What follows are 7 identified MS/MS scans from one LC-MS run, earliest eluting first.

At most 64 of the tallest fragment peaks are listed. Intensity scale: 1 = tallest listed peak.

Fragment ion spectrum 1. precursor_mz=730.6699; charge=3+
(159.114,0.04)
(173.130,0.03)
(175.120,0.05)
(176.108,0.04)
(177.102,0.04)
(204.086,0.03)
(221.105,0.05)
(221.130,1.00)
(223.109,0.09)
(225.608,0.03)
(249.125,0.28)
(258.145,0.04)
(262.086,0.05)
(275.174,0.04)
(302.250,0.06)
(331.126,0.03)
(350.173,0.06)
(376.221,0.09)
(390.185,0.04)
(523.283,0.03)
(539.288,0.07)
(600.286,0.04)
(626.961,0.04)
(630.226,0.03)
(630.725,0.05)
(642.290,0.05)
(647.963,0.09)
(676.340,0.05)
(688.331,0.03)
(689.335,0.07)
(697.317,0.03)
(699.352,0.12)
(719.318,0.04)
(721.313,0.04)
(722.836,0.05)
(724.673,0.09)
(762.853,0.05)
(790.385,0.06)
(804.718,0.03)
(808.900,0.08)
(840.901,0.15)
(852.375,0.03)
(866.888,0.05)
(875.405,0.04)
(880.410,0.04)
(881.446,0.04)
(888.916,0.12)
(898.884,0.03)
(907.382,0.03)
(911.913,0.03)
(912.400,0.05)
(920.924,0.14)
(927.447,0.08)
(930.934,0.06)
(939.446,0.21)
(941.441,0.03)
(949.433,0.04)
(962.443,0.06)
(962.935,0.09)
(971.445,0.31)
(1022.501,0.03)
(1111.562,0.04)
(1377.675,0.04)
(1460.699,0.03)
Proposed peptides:
* TFTC(+57.02)GVM(+15.99)HEALHNHYTQK [99%]
Modifications: carbamidomethylation on C4 and oxidation on M7
Intensity explained: 70%
Bond coverage: 12 of 17
Assigned peaks: 221.130 -> a2, 249.125 -> b2, 258.145 -> y2-17, 262.086 -> int(TC(+57.02)), 275.174 -> y2, 350.173 -> b3, 376.221 -> y3, 539.288 -> y4, 647.963 -> y16(3+), 676.340 -> y5, 689.335 -> y11(2+), 724.673 -> parent-18(3+), 762.853 -> y12(2+), 790.385 -> y6, 808.900 -> y14-64(2+), 840.901 -> y14(2+), 888.916 -> y15-64(2+), 898.884 -> b15-18(2+), 911.913 -> y15-18(2+), 912.400 -> y15-17(2+), 920.924 -> y15(2+), 927.447 -> y7, 939.446 -> y16-64(2+), 962.443 -> y16-18(2+), 962.935 -> y16-17(2+), 971.445 -> y16(2+), 1022.501 -> y8-18, 1111.562 -> y9, 1377.675 -> y11

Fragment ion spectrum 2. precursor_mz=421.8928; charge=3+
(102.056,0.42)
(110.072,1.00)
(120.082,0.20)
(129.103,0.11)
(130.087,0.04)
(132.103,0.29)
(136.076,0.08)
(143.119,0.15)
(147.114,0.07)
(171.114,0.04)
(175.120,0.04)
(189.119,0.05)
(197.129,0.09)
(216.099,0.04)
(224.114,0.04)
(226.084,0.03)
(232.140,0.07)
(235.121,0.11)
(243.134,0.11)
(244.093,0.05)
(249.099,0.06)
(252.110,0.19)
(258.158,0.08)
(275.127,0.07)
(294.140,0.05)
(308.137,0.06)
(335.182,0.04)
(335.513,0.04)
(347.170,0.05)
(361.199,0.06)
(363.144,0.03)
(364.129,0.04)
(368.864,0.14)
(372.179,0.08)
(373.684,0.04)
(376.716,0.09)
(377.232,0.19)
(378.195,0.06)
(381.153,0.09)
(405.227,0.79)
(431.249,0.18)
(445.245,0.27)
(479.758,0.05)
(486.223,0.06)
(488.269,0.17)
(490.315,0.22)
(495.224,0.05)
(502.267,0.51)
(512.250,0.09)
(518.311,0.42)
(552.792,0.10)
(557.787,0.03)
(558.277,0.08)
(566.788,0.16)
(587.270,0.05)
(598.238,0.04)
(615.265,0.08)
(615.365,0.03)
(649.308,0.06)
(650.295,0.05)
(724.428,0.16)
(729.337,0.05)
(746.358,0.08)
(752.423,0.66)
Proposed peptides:
* RTFLPHHNEL [99%]
Modifications: none
Intensity explained: 78%
Bond coverage: 8 of 9
Assigned peaks: 102.056 -> Imm-E, 110.072 -> Imm-H, 120.082 -> Imm-F, 132.103 -> y1, 216.099 -> int(NE-28), 224.114 -> int(HN-28), 226.084 -> int(NE-18), 235.121 -> int(PH), 243.134 -> y2-18, 244.093 -> int(NE), 252.110 -> int(HN), 258.158 -> b2, 275.127 -> int(HH), 363.144 -> int(HNE-18), 372.179 -> int(PHH), 373.684 -> y6(2+), 376.716 -> b6(2+), 377.232 -> a3, 381.153 -> int(HNE), 405.227 -> b3, 445.245 -> b7(2+), 486.223 -> int(PHHN), 490.315 -> a4, 495.224 -> y4-17, 502.267 -> b8(2+), 512.250 -> y4, 518.311 -> b4, 557.787 -> b9-18(2+), 558.277 -> b9-17(2+), 566.788 -> b9(2+), 615.265 -> int(PHHNE), 615.365 -> b5, 649.308 -> y5, 724.428 -> a6, 729.337 -> y6-17, 746.358 -> y6, 752.423 -> b6

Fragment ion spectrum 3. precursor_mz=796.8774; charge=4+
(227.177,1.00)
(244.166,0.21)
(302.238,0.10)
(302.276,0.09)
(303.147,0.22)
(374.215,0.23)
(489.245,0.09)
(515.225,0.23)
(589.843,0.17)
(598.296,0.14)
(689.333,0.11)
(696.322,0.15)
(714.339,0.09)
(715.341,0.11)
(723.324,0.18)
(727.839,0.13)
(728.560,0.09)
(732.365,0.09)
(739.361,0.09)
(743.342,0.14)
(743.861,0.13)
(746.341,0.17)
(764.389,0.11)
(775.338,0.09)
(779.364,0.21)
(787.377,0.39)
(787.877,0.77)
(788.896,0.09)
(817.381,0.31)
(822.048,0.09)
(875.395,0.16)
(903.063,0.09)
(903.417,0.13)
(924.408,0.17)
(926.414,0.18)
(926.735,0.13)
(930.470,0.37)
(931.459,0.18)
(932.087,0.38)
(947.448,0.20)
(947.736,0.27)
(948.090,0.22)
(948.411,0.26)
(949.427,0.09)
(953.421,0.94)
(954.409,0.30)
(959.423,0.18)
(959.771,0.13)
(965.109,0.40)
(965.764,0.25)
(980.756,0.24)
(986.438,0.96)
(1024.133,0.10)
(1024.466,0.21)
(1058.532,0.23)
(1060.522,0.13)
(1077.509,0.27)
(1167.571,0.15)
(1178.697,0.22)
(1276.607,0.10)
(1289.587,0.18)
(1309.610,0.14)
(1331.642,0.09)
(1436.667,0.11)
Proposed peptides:
* LLVSM(+15.99)C(+57.02)QGNRDENQNVNHQLAQEDAQR via the M+1 peak [90%]
Modifications: oxidation on M5 and carbamidomethylation on C6
Intensity explained: 42%
Bond coverage: 16 of 26
Assigned peaks: 227.177 -> b2, 374.215 -> y3, 489.245 -> y4, 515.225 -> int(NRDE), 598.296 -> y10(2+), 746.341 -> y6, 779.364 -> y20(3+), 817.381 -> y7, 822.048 -> y21(3+), 875.395 -> y22(3+), 924.408 -> y23(3+), 930.470 -> y8, 947.448 -> y16(2+), 953.421 -> y24(3+), 986.438 -> y25(3+), 1024.133 -> y26(3+), 1024.466 -> y26(3+) 13C, 1058.532 -> y9, 1309.610 -> y11

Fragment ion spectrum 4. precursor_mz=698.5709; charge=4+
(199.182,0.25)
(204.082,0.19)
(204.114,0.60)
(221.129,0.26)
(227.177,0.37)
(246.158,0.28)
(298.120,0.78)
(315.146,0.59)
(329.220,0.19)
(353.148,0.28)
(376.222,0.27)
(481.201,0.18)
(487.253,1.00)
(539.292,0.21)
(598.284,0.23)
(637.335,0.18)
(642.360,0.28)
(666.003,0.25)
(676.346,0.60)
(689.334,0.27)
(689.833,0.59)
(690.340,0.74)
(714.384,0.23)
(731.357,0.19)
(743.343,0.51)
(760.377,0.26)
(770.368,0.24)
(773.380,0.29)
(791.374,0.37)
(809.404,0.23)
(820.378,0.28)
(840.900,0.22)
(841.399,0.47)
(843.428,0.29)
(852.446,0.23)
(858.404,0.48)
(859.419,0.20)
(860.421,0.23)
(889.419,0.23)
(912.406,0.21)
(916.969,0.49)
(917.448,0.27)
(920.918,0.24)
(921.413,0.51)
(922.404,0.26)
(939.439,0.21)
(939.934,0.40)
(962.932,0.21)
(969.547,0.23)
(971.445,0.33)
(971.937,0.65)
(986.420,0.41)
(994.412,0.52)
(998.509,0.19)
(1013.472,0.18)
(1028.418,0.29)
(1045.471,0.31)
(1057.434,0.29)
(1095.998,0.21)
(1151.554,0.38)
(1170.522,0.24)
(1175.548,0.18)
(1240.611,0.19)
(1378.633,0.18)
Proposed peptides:
* WQQGTTFTC(+57.02)GVM(+15.99)HEALHN(+0.98)HYTQK [98%]
Modifications: carbamidomethylation on C9, oxidation on M12 and deamidation on N18
Intensity explained: 36%
Bond coverage: 11 of 22
Assigned peaks: 298.120 -> b2-17, 315.146 -> b2, 376.222 -> y3, 539.292 -> y4, 676.346 -> y5, 689.833 -> y11(2+), 690.340 -> y11(2+) 13C, 791.374 -> y6, 841.399 -> y14(2+), 889.419 -> y15-64(2+), 912.406 -> y15-18(2+), 921.413 -> y15(2+), 939.934 -> y16-64(2+), 962.932 -> y16-18(2+), 971.937 -> y16(2+), 1013.472 -> y17-64(2+), 1045.471 -> y17(2+), 1095.998 -> y18(2+)

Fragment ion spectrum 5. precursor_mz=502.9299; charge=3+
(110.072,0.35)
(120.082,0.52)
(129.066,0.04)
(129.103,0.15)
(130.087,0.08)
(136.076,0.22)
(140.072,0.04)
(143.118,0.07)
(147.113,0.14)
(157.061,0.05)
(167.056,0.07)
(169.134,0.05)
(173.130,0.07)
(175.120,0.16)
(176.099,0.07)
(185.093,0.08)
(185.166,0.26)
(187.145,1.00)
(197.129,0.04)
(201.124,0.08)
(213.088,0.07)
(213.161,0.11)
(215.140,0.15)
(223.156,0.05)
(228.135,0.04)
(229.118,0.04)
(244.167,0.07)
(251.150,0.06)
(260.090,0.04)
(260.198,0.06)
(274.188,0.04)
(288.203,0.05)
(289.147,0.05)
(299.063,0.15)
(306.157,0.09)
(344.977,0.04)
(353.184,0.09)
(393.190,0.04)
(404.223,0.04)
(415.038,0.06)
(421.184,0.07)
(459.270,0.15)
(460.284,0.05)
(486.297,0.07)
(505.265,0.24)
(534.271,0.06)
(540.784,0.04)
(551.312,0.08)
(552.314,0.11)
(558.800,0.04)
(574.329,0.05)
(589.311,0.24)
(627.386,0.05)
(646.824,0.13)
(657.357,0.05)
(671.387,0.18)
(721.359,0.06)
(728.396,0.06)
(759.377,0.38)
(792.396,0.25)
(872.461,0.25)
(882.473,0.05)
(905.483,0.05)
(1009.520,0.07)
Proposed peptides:
* TLDPAHLGQN(+0.98)GVQR [95%]
Modifications: deamidation on N10
Intensity explained: 49%
Bond coverage: 8 of 13
Assigned peaks: 110.072 -> Imm-H, 175.120 -> y1, 185.093 -> int(DP-28), 187.145 -> a2, 197.129 -> b2-18, 201.124 -> int(LD-28), 213.088 -> int(DP), 215.140 -> b2, 223.156 -> int(HL-28), 228.135 -> int(VQ), 229.118 -> int(LD), 251.150 -> int(HL), 306.157 -> int(PAH), 421.184 -> int(DPAH), 459.270 -> y4, 505.265 -> y9(2+), 540.784 -> y10(2+), 589.311 -> y11(2+), 646.824 -> y12(2+), 759.377 -> y7, 872.461 -> y8, 1009.520 -> y9

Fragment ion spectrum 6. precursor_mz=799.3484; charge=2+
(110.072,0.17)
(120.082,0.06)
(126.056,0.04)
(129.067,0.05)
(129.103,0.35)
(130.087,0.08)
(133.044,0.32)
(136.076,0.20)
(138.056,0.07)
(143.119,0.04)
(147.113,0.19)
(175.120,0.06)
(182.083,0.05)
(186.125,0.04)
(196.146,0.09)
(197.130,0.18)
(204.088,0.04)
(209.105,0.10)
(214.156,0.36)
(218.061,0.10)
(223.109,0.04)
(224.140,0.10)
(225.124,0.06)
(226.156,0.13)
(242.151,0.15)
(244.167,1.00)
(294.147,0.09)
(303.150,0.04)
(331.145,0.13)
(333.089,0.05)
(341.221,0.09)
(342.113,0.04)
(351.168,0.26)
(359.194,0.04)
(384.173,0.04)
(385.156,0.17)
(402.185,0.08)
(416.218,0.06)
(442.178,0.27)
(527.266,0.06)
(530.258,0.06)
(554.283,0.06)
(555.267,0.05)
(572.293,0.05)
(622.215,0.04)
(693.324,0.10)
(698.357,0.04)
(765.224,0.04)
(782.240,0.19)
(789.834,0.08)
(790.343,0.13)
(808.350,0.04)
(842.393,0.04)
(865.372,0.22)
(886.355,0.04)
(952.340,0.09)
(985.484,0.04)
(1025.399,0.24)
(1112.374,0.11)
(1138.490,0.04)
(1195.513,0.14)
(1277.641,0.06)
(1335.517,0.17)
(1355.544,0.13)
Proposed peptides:
* QLC(+57.02)GLC(+57.02)GDYNGDPK via the M+1 peak [99%]
Modifications: carbamidomethylation on C3 and carbamidomethylation on C6
Intensity explained: 70%
Bond coverage: 12 of 13
Assigned peaks: 129.103 -> y1-18, 130.087 -> y1-17, 133.044 -> Imm-C(cam), 136.076 -> Imm-Y, 147.113 -> y1, 214.156 -> a2, 218.061 -> int(C(+57.02)G), 224.140 -> b2-18, 225.124 -> b2-17, 226.156 -> y2-18, 242.151 -> b2, 244.167 -> y2, 331.145 -> int(LC(+57.02)G), 333.089 -> int(C(+57.02)GD), 359.194 -> y3, 384.173 -> b3-18, 385.156 -> b3-17, 402.185 -> b3, 416.218 -> y4, 442.178 -> b4-17, 530.258 -> y5, 554.283 -> b5-18, 555.267 -> b5-17, 572.293 -> b5, 693.324 -> y6, 789.834 -> parent-18(2+), 790.343 -> parent-18(2+) 13C, 808.350 -> y7, 865.372 -> y8, 886.355 -> b8-18, 1025.399 -> y9, 1138.490 -> y10, 1195.513 -> y11, 1335.517 -> b12-18, 1355.544 -> y12

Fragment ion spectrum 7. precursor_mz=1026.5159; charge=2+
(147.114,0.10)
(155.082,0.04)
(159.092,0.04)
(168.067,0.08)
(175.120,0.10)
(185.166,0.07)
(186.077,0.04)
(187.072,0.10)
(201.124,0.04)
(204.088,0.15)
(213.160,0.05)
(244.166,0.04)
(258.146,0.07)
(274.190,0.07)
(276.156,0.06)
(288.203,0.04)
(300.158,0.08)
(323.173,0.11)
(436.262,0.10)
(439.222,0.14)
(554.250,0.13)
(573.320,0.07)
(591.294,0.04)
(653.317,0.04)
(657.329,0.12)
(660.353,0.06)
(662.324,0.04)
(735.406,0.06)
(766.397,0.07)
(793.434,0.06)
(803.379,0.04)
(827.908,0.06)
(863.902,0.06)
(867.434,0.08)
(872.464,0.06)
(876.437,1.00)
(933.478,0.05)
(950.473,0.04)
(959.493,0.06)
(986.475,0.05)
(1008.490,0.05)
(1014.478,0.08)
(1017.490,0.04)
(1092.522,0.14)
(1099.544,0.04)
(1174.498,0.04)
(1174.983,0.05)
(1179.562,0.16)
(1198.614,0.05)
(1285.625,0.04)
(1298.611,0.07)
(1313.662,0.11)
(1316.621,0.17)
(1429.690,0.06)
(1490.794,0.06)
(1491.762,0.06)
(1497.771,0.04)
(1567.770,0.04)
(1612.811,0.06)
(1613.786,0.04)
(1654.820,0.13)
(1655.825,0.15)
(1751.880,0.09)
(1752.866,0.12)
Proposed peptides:
* DALPPQIHSPNDLVDYEK via the M+1 peak [99%]
Modifications: none
Intensity explained: 64%
Bond coverage: 13 of 17
Assigned peaks: 147.114 -> y1, 185.166 -> int(LV-28), 187.072 -> b2, 213.160 -> int(LV), 258.146 -> y2-18, 276.156 -> y2, 300.158 -> b3, 323.173 -> int(PPQ), 439.222 -> y3, 554.250 -> y4, 573.320 -> int(PPQIH), 653.317 -> y5, 660.353 -> int(PPQIHS), 735.406 -> b7, 766.397 -> y6, 827.908 -> y14(2+), 867.434 -> y15-18(2+), 872.464 -> b8, 876.437 -> y15(2+), 959.493 -> b9, 1017.490 -> parent-17(2+), 1092.522 -> y9, 1179.562 -> y10, 1285.625 -> b12, 1298.611 -> y11-18, 1316.621 -> y11, 1429.690 -> y12, 1497.771 -> b14, 1612.811 -> b15, 1654.820 -> y14, 1655.825 -> y14 13C, 1751.880 -> y15

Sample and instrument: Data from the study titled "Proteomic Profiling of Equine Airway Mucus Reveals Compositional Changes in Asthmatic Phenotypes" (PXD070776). The specimen is from Equus caballus. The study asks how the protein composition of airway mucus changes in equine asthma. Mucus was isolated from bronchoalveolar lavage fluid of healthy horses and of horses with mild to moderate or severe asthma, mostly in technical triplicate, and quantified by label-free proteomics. Experimental condition: material: airway mucus from bronchoalveolar lavage fluid; extract: Alcian Blue precipitated mucus pellet, FASP tryptic digest. The proteins were cleaved with trypsin. These are HCD spectra acquired on Q Exactive HF.